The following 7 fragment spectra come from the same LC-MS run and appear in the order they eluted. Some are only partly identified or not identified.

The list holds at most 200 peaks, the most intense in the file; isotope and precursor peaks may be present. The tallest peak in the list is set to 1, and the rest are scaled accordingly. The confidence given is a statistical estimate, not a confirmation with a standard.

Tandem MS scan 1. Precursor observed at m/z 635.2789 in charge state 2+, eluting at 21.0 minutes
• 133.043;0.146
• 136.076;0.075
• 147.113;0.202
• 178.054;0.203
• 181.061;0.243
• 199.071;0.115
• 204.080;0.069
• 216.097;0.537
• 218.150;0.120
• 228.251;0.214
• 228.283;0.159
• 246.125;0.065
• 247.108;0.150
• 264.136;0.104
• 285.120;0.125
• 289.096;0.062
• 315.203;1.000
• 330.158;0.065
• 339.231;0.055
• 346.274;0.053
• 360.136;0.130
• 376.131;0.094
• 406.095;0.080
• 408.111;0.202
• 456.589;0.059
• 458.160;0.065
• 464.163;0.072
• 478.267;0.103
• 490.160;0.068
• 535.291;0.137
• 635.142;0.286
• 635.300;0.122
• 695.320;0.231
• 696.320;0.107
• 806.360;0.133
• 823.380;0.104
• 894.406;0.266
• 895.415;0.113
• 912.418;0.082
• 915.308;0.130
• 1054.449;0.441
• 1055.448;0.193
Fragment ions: 133.04 -> immonium C(cam), 136.08 -> immonium Y, 147.11 -> y1, 199.07 -> b2-NH3, 216.10 -> b2, 218.15 -> y2, 289.10 -> int. QC(+57.02), 315.20 -> y3, 360.14 -> int. QC(+57.02)A, 376.13 -> b3, 478.27 -> y4, 535.29 -> y5, 695.32 -> y6, 696.32 -> y6 isotope, 806.36 -> y7-NH3, 823.38 -> y7, 894.41 -> y8, 895.42 -> y8 isotope, 1054.45 -> y9, 1055.45 -> y9 isotope
Best match: SQC(+57.02)AQC(+57.02)GYPAK
Confidence in the match: 90%
Precursor neutral mass: 1268.543 Da

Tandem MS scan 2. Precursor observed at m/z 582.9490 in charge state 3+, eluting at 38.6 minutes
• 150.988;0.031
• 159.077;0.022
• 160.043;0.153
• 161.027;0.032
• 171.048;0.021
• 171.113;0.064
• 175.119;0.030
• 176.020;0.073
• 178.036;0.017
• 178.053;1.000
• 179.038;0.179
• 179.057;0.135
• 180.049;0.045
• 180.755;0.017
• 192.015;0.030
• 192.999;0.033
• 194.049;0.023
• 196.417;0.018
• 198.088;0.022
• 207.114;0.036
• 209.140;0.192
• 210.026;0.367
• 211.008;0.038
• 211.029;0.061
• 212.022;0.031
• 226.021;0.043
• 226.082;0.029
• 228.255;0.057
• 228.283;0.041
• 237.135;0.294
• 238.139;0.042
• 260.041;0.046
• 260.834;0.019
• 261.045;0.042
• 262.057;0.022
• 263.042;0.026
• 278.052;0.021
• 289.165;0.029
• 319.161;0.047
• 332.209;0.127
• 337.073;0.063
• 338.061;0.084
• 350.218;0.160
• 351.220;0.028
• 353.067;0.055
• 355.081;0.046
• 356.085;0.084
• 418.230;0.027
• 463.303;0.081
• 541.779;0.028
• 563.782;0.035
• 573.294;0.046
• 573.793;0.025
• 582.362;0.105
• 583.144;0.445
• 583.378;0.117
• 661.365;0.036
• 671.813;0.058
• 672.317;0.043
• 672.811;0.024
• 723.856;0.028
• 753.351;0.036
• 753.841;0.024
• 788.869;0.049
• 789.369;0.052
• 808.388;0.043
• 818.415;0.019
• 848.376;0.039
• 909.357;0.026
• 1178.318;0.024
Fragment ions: 171.11 -> b2, 319.16 -> y3, 418.23 -> y4, 563.78 -> y10++, 671.81 -> y12++, 672.32 -> y12++ isotope, 753.35 -> y13++, 788.87 -> y14++, 789.37 -> y14++ isotope
Best match: AVAYSESH(+57.02)DQALVGDK
Confidence in the match: 30%
Not ruled out: AVAYSESHD(+57.02)QALVGDK, probability 5%; another sequence or form, probability 65%
Too few site-determining ions to place the modification firmly.
Precursor neutral mass: 1745.825 Da

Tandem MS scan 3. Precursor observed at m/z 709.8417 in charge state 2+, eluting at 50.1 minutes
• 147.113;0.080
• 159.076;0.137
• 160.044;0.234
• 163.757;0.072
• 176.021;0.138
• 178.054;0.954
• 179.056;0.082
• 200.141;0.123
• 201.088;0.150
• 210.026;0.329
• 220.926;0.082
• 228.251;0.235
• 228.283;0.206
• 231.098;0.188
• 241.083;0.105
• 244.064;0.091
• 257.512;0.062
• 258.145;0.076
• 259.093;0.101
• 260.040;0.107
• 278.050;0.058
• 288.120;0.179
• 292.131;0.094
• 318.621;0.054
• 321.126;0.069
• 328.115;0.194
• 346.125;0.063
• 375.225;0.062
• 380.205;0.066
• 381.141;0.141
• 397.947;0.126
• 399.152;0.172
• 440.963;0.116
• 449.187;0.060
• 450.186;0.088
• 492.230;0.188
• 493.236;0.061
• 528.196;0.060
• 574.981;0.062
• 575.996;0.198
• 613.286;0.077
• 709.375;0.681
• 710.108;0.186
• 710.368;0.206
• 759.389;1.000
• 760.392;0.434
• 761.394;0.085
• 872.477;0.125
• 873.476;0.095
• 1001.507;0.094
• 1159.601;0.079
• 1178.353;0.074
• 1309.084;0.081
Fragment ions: 147.11 -> y1, 231.10 -> a2, 241.08 -> b2-H2O, 258.15 -> y2-H2O, 259.09 -> b2, 288.12 -> int. ESA, 328.12 -> b3-H2O, 346.13 -> b3, 399.15 -> b4-H2O, 492.23 -> y4, 493.24 -> y4 isotope, 528.20 -> b5-H2O, 613.29 -> int. PAVSEE, 759.39 -> y7, 760.39 -> y7 isotope, 761.39 -> y7 2nd isotope, 872.48 -> y8, 873.48 -> y8 isotope
Best match: EESAEIPAVSEEK isolated at M+1
Confidence in the match: 99%
Precursor neutral mass: 1417.669 Da (M+1 peak)

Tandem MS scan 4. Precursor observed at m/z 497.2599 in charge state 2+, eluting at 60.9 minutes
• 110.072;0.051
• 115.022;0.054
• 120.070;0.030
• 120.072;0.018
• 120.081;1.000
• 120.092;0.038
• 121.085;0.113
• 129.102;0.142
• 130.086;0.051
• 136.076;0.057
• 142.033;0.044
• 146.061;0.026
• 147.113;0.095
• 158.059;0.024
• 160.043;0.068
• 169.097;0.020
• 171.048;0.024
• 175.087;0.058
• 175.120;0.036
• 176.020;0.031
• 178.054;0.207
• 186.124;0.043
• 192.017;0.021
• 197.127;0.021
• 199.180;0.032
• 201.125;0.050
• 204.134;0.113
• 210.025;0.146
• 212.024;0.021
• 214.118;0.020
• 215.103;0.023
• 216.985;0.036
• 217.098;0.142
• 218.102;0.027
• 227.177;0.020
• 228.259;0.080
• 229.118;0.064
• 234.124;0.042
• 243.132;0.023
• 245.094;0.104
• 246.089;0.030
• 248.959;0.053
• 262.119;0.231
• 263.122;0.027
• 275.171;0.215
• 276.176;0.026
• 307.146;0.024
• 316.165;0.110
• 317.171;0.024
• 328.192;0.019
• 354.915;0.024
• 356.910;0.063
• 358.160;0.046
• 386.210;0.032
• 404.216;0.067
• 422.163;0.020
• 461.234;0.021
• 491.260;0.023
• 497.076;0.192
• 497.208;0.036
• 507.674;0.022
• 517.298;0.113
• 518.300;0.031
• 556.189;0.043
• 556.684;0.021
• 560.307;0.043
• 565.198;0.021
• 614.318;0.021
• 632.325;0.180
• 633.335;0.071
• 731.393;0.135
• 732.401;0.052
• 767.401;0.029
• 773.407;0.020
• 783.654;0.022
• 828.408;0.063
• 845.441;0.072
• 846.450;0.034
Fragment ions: 120.08 -> immonium F, 121.09 -> immonium F isotope, 129.10 -> y1-H2O, 130.09 -> y1-NH3, 147.11 -> y1, 186.12 -> y2-H2O, 201.13 -> int. DL-CO, 204.13 -> y2, 214.12 -> int. NV, 215.10 -> int. VD, 229.12 -> int. DL, 234.12 -> a2, 243.13 -> int. LE, 245.09 -> b2-NH3, 262.12 -> b2, 263.12 -> b2 isotope, 275.17 -> y3, 276.18 -> y3 isotope, 358.16 -> int. DLE, 404.22 -> y4, 517.30 -> y5, 518.30 -> y5 isotope, 614.32 -> y6-H2O, 632.33 -> y6, 731.39 -> y7, 732.40 -> y7 isotope, 828.41 -> y8-NH3, 845.44 -> y8, 846.45 -> y8 isotope
Best match: FNVDLEAGK isolated at M+1
Confidence in the match: 99%
Precursor neutral mass: 992.505 Da (M+1 peak)

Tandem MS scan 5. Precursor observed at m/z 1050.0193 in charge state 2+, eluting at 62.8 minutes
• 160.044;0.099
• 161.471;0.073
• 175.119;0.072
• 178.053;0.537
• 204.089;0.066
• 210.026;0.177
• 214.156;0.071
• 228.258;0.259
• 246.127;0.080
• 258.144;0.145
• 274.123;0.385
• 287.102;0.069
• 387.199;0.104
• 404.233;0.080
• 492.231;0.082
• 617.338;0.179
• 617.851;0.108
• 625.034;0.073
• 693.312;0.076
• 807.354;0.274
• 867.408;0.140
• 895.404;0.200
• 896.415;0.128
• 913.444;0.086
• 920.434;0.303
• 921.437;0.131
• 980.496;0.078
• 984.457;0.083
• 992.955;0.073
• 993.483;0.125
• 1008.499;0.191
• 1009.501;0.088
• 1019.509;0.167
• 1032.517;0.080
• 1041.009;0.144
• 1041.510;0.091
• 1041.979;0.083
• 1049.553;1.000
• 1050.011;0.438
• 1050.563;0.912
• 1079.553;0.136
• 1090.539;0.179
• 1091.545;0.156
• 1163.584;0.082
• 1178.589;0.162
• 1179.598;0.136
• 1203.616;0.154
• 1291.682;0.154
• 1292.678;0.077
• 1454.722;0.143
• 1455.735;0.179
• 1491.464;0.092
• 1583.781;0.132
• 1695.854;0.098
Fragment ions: 246.13 -> a2, 258.14 -> y2-H2O, 274.12 -> b2, 387.20 -> b3, 492.23 -> y4, 693.31 -> y6, 807.35 -> y7, 895.40 -> b8, 896.42 -> b8 isotope, 920.43 -> y8, 921.44 -> y8 isotope, 980.50 -> a9, 984.46 -> y18-NH3++, 992.96 -> y18++, 1008.50 -> b9, 1009.50 -> b9 isotope, 1019.51 -> y9, 1041.01 -> precursor-NH3++, 1041.51 -> precursor-NH3++ isotope, 1090.54 -> y10, 1091.55 -> y10 isotope, 1178.59 -> b11, 1179.60 -> b11 isotope, 1203.62 -> y11, 1291.68 -> b12, 1292.68 -> b12 isotope, 1454.72 -> y14, 1455.74 -> y14 isotope, 1583.78 -> y15
Best match: IC(+57.02)IQEGGHLAVINSNSEEK isolated at M+1
Confidence in the match: 99%
Precursor neutral mass: 2098.024 Da (M+1 peak)

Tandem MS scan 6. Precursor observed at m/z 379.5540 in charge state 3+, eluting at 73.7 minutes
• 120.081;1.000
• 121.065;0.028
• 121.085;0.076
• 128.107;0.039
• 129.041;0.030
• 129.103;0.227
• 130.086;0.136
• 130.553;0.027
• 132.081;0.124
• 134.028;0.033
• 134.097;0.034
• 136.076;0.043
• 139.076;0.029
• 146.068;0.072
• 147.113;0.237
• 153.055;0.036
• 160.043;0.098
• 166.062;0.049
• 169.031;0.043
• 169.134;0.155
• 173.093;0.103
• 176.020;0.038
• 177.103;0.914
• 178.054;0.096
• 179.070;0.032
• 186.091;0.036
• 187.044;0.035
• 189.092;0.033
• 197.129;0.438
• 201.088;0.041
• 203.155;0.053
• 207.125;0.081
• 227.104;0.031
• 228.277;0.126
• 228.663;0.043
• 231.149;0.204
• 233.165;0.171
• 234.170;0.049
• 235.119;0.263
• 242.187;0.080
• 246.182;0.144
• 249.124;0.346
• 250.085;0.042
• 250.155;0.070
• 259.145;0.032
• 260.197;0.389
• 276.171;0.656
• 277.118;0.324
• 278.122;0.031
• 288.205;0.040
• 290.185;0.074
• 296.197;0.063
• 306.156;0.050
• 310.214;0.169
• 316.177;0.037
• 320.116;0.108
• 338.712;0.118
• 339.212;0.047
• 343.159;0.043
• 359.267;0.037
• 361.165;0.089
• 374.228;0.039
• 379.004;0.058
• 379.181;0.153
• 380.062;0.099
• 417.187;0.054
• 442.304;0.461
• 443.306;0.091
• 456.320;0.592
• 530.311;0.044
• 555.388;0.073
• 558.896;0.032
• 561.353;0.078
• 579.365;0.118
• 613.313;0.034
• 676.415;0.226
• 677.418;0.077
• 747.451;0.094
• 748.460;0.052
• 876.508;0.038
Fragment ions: 120.08 -> immonium F, 121.09 -> immonium F isotope, 129.10 -> y1-H2O, 130.09 -> y1-NH3, 147.11 -> y1, 233.17 -> a2, 234.17 -> a2 isotope, 246.18 -> y2, 290.19 -> y5++, 296.20 -> int. PVV, 306.16 -> int. APH, 338.71 -> y6++, 339.21 -> y6++ isotope, 374.23 -> y7++, 442.30 -> y4, 443.31 -> y4 isotope, 530.31 -> int. PHPVV, 579.37 -> y5, 676.42 -> y6, 677.42 -> y6 isotope, 747.45 -> y7, 748.46 -> y7 isotope
Best match: IFEAPHPVVK
Confidence in the match: 99%
Precursor neutral mass: 1135.640 Da

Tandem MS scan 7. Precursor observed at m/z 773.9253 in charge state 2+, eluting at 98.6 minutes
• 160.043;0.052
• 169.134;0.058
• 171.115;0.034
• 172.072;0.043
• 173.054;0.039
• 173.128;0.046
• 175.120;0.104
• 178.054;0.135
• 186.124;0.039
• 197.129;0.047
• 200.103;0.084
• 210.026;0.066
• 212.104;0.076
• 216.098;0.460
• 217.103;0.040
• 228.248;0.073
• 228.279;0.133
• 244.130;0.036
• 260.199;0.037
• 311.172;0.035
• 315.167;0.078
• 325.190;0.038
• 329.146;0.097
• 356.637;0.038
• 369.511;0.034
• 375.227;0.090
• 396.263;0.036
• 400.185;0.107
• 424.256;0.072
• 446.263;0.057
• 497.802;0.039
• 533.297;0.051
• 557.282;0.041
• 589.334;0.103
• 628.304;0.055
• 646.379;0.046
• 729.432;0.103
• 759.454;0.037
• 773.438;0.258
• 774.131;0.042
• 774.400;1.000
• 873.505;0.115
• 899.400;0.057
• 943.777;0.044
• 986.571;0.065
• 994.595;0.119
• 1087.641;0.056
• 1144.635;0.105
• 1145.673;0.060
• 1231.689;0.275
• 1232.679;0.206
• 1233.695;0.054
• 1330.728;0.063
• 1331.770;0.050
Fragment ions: 175.12 -> y1, 216.10 -> b2, 217.10 -> b2 isotope, 244.13 -> int. VSG, 315.17 -> b3, 533.30 -> y4, 646.38 -> y5, 759.45 -> y6, 873.51 -> y7, 986.57 -> y8, 1087.64 -> y9, 1144.64 -> y10, 1231.69 -> y11, 1330.73 -> y12
Best match: TNVSGTINLLQVMR isolated at M+1
Confidence in the match: 99%
Precursor neutral mass: 1545.836 Da (M+1 peak)

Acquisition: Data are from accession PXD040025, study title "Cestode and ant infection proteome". The specimen is from Temnothorax nylanderi. The study asks how the cestode Anomotaenia brevis changes its ant intermediate host Temnothorax nylanderi, which lives longer and changes behaviour and colour when infected. Haemolymph proteomes of infected ants and uninfected ants were compared to find parasite-secreted proteins and shifts in host proteins. Proteins were digested with trypsin. Data were collected with HCD fragmentation on Q Exactive HF.